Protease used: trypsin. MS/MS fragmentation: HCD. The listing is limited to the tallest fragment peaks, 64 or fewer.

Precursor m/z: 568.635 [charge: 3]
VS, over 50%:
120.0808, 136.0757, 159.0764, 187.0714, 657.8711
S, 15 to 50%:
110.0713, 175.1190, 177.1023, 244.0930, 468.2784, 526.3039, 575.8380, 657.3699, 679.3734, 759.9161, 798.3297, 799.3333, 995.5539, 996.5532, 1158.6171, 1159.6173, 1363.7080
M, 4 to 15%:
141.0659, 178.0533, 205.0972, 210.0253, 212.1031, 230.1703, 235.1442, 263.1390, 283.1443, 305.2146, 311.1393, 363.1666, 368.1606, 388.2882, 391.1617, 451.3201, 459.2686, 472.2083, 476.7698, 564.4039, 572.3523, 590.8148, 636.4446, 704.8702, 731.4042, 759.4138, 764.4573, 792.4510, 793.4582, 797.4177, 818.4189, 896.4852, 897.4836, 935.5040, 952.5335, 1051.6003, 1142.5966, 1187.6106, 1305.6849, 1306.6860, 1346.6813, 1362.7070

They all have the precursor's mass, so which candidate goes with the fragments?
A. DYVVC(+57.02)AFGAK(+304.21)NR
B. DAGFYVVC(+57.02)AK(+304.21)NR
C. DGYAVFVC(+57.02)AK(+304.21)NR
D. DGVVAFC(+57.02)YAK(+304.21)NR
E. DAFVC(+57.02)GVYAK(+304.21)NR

B, namely DAGFYVVC(+57.02)AK(+304.21)NR. A count of matched b and y ions gives 1 for A, 11 for B, 5 for C, 1 for D and 3 for E.

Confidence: 99%
Interpreted peaks:
  120.0808 immonium F
  136.0757 immonium Y
  159.0764 a2
  175.1190 y1
  177.1023 int(GF-CO)
  187.0714 b2
  205.0972 int(GF)
  235.1442 int(YV-CO)
  244.0930 b3
  263.1390 int(YV)
  283.1443 int(FY-CO)
  305.2146 intact tag
  311.1393 int(FY)
  363.1666 a4
  368.1606 int(GFY)
  391.1617 b4
  476.7698 y5++
  526.3039 y6++
  575.8380 y7++
  657.3699 y8++
  657.8711 y8++ isotope
  759.4138 y10++
  759.9161 y10++ isotope
  935.5040 y5-NH3
  952.5335 y5
  1051.6003 y6